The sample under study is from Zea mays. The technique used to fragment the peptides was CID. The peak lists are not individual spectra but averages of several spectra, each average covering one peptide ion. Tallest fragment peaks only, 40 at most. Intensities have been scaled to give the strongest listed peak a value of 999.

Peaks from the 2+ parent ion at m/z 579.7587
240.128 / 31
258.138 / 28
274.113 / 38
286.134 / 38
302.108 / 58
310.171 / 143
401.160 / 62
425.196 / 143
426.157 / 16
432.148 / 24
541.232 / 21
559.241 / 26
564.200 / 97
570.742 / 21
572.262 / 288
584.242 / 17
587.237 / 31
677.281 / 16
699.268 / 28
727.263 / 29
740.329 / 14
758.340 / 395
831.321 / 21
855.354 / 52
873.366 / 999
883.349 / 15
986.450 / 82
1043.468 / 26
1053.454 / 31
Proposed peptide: DGIDWFDYK (prob. 99%)
PTMs: none; Calculated mass: 1157.5029 Da; Matched intensity: 92%
Matched peaks:
y2 310.171
y3 425.196
y4 572.262
y5 758.340
y6 873.366
y7 986.450
y8 1043.468
b3 286.134
b4 401.160
b5 587.237
y5-H2O 740.329
y6-H2O 855.354
b7-H2O 831.321
a3 258.138
a5 559.241
prec-H2O^2+ 570.742
int DW-CO 274.113
int DW 302.108
int FDY 426.157
int DWFD 564.200